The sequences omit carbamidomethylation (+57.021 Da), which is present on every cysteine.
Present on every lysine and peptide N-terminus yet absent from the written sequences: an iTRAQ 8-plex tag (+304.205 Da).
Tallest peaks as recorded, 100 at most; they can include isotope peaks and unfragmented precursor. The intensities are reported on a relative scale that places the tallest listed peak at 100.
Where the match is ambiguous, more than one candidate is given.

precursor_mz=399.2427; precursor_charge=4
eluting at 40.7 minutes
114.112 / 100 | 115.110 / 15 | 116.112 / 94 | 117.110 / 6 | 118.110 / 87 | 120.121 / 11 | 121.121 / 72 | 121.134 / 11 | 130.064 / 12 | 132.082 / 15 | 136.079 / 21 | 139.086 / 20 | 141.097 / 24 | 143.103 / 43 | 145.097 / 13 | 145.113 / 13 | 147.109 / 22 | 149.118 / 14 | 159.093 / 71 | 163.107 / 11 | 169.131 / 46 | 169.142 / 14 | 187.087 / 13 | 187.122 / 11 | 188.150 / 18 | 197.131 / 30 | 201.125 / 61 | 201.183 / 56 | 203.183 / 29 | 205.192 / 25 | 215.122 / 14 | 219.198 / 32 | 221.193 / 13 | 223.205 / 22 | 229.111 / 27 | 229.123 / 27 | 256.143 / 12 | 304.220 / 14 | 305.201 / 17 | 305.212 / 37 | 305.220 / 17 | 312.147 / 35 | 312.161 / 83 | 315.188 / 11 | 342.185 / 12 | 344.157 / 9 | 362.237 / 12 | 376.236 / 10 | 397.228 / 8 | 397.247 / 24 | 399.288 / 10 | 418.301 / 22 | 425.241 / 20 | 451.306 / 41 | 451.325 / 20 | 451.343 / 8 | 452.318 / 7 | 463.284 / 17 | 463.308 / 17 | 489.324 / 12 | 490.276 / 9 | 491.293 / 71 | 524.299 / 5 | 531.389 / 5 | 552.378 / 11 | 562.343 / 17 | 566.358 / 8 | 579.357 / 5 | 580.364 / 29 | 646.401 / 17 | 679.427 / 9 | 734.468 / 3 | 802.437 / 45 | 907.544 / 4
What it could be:
1. WPVDLVEK, very strong
Modified residues: only the fixed ones; Molecular formula: C61[13C]14H120N16[15N]2O19; Monoisotopic mass: 1592.9388 Da; Error: +1.8 ppm; Cleavages seen: 6 of 7; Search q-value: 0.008; Measured neutral mass: 1592.942 Da; Order taken from the database: P2-V3
Annotated peaks: 114.112 (tag reporter); 115.110 (tag reporter); 116.112 (tag reporter); 117.110 (tag reporter); 118.110 (tag reporter); 120.121 (tag reporter); 121.121 (tag reporter); 159.093 (imm. W); 305.212 (whole tag); 451.325 (y1+); 491.293 (b1+); 562.343 (y2-H2O+); 580.364 (y2+); 679.427 (y3+); 802.437 (b4+); 907.544 (y5+)

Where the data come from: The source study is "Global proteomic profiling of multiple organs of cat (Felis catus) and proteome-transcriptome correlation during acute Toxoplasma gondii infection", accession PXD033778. The sample was prepared from Felis catus. The sample: time: 7 days post-infection. Digestion of the proteins employed trypsin. What were the spectra measured on? TripleTOF 5600.